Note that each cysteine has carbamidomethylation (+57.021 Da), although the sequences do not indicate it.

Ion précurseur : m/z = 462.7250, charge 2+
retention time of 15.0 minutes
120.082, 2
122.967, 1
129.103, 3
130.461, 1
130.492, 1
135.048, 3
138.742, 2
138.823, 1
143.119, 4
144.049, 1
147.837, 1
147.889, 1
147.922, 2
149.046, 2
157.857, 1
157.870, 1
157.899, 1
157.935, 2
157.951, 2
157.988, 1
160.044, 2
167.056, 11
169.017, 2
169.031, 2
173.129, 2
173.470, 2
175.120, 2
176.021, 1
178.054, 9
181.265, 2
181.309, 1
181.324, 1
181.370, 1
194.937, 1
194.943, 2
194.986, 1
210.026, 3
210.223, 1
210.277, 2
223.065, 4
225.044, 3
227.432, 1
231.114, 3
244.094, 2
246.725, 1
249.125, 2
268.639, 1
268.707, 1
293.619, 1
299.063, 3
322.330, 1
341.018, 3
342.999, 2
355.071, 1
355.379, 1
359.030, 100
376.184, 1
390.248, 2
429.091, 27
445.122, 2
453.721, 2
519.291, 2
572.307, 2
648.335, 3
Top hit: EFEESKR
Posterior probability: 60%
Precursor neutral mass: 923.435 Da
Peak annotations:
m/z 120.082: imm F
m/z 175.120: y1
m/z 249.125: a2
m/z 390.248: y3
m/z 453.721: p-H2O²⁺
m/z 519.291: y4
m/z 648.335: y5

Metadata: The sample material stems from Candidatus Kuenenia stuttgartensis. The sample: run type: fraction series; strain: CSTR1; material: cell extract; extract: size exclusion fraction F18 (0.5 mL); fraction: F18. Digestion enzyme: trypsin. Acquisition: HCD on Orbitrap Fusion.